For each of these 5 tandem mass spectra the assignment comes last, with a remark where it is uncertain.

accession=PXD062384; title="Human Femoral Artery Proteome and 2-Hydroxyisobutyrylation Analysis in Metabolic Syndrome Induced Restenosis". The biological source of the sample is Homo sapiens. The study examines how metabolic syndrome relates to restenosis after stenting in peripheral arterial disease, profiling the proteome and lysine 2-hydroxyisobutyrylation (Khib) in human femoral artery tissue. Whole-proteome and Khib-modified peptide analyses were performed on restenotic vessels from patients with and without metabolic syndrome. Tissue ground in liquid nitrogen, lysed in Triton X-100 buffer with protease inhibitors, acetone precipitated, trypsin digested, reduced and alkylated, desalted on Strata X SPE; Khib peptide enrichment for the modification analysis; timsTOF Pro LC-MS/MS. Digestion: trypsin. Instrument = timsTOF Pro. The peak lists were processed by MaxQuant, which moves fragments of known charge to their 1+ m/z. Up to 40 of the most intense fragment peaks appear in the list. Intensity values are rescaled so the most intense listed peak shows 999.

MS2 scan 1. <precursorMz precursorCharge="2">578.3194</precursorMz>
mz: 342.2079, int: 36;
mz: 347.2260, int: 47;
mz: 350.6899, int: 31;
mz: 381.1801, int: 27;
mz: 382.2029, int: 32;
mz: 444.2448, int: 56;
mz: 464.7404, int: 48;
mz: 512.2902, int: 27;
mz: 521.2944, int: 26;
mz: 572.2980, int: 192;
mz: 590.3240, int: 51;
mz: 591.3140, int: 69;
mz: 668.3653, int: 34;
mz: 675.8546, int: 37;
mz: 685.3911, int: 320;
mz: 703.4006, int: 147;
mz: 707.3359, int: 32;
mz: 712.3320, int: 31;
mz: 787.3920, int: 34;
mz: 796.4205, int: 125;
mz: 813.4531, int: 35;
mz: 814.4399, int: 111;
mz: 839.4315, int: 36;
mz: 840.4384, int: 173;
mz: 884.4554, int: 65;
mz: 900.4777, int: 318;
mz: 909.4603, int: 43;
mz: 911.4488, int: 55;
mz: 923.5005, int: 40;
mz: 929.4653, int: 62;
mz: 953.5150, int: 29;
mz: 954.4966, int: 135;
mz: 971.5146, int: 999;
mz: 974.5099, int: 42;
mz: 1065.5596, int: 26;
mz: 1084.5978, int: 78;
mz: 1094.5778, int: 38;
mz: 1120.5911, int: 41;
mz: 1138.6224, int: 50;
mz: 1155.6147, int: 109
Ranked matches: no reliable match
Precursor neutral mass: 1154.624 Da

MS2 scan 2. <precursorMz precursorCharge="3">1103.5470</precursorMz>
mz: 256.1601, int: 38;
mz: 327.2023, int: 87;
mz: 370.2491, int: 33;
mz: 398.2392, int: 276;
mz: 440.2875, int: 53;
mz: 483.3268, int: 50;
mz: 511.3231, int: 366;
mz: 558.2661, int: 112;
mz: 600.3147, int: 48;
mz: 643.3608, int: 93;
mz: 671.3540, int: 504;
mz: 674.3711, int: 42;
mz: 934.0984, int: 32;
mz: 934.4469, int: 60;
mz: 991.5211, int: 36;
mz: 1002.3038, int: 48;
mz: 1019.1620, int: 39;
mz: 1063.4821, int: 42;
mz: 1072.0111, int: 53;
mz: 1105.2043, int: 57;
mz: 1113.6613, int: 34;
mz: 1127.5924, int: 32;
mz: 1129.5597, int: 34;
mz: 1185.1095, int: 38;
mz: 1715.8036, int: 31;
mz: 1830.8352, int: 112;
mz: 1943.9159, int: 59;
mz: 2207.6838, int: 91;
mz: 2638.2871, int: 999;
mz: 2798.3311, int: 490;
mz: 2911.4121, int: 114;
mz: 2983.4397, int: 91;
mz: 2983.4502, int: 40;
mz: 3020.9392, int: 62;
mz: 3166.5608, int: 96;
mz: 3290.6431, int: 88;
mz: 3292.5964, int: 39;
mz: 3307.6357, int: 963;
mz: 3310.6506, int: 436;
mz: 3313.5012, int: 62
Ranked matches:
- AALAALC(+57.02)PGDLIQAIN(+0.98)GESTELMTHLEAQNR - 0.85
PTMs: carbamidomethylation on C7 and deamidation on N16 | Molecular formula: C139H230N40O49S2 | Monoisotopic mass: 3307.6177 Da | Mass error: +0.5 ppm | Explained intensity: 58% | Bonds covered: 10 of 30 | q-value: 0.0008 | Protein match: PDZ and LIM domain protein 4 (PDLIM4, P50479) | Species: Homo sapiens | Precursor neutral mass: 3307.619 Da
Ions assigned: b4 = 327.2023, a5 = 370.2491, b5 = 398.2392, a6 = 483.3268, b6 = 511.3231, a7 = 643.3608, b7 = 671.3540, y19-NH3(2+) = 1063.4821, y19(2+) = 1072.0111, y21(2+) = 1185.1095, y15 = 1715.8036, y16 = 1830.8352, y17 = 1943.9159, y24 = 2638.2871, y25 = 2798.3311, y26 = 2911.4121, y29 = 3166.5608

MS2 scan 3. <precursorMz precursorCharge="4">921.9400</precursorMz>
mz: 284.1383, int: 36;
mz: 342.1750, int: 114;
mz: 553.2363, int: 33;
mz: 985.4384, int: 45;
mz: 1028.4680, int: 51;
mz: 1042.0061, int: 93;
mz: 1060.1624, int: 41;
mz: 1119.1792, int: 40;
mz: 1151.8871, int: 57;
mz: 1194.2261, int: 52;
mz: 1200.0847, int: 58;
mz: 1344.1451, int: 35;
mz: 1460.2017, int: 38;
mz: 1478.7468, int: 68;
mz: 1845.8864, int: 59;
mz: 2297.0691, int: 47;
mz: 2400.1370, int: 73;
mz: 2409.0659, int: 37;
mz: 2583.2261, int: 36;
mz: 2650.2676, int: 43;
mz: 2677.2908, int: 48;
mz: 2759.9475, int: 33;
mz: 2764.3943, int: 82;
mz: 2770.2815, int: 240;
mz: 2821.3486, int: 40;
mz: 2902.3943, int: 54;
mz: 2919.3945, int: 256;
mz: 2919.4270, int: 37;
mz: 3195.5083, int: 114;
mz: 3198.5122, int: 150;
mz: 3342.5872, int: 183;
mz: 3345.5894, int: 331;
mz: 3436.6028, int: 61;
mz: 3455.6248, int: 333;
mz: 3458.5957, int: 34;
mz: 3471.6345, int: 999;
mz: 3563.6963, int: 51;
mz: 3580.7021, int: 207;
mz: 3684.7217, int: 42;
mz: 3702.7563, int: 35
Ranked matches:
- NVQFNYPHTSVTDVTQNNFHN(+0.98)YFGGSEIVVAGK - 0.35
- NVQFNYPHTSVTDVTQNN(+0.98)FHNYFGGSEIVVAGK - 0.05
- NVQFNYPHTSVTDVTQN(+0.98)NFHNYFGGSEIVVAGK - 0.05
The peaks do not settle the modification site.
Precursor neutral mass: 3683.731 Da
Ions assigned under the best match: b3 = 342.1750, y19(2+) = 1042.0061, y27(2+) = 1460.2017, y14 = 1478.7468, y21 = 2297.0691, y27-NH3 = 2902.3943, y27 = 2919.3945, y31 = 3471.6345, prec = 3684.7217

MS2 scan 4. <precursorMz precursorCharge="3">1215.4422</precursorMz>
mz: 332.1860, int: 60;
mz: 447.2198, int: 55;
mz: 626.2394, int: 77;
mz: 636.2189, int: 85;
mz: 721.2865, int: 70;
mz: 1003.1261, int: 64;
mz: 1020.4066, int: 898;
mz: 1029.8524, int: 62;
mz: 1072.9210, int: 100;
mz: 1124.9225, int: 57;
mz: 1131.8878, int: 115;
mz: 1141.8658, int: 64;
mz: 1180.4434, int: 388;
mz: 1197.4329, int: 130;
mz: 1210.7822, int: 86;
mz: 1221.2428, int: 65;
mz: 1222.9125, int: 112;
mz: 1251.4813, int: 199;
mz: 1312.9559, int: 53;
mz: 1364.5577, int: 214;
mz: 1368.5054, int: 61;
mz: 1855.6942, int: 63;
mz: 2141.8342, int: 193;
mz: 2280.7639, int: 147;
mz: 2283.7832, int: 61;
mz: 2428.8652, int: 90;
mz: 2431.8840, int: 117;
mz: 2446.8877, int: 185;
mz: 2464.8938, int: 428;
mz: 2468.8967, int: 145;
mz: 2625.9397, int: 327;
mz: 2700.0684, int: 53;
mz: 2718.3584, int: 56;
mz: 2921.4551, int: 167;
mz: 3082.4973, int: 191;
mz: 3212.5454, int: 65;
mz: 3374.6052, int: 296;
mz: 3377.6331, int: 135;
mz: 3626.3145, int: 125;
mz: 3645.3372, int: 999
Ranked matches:
- C(+119.00)IDGQC(+57.02)IC(+57.02)DDGFTGEDC(+57.02)SQLAC(+57.02)PSDC(+57.02)NDQGK - 0.35
Precursor neutral mass: 3643.305 Da
Ions assigned: y4 = 447.2198, y11(2+) = 626.2394, b5 = 636.2189, y6 = 721.2865, y9 = 1020.4066, y10 = 1180.4434, y11 = 1251.4813, y12 = 1364.5577, y24(2+) = 1368.5054, y19 = 2141.8342, b19 = 2280.7639, b21-H2O = 2446.8877, b21 = 2464.8938

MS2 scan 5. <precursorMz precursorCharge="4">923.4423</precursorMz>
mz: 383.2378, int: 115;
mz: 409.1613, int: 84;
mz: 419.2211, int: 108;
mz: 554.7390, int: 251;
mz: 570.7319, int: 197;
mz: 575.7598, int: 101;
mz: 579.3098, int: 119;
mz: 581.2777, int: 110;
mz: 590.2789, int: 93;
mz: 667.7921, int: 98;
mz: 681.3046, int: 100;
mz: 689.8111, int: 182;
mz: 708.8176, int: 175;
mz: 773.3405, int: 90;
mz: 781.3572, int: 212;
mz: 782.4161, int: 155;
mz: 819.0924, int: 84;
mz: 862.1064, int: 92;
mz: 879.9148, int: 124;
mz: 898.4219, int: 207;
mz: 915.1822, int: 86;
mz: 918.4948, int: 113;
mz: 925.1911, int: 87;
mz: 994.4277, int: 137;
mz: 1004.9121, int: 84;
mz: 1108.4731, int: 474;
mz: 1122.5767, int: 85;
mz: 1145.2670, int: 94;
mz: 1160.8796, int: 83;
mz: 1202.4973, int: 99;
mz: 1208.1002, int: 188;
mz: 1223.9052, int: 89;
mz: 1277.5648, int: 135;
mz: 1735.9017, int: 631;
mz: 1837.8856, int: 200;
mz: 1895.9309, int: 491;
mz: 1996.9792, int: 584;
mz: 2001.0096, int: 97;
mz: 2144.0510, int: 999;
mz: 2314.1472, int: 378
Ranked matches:
- TLYN(+0.98)GHSGYNPATGIFTC(+57.02)PVGGVYYFAYHVHVK - 0.85
PTMs: deamidation on N4 and carbamidomethylation on C18 | Molecular formula: C173H240N42O47S | Monoisotopic mass: 3689.7402 Da | Mass error: -0.0 ppm | Explained intensity: 61% | Bonds covered: 9 of 32 | Protein match: Collagen alpha-2(VIII) chain (COL8A2, P25067) | Species: Homo sapiens | Precursor neutral mass: 3689.740 Da
Ions assigned: y3 = 383.2378, b10(2+) = 554.7390, y15(3+) = 579.3098, b14-H2O(2+) = 708.8176, b17(2+) = 898.4219, b9 = 994.4277, b10 = 1108.4731, y21(2+) = 1208.1002, y15 = 1735.9017, y16 = 1895.9309, y17 = 1996.9792, y18 = 2144.0510, y20 = 2314.1472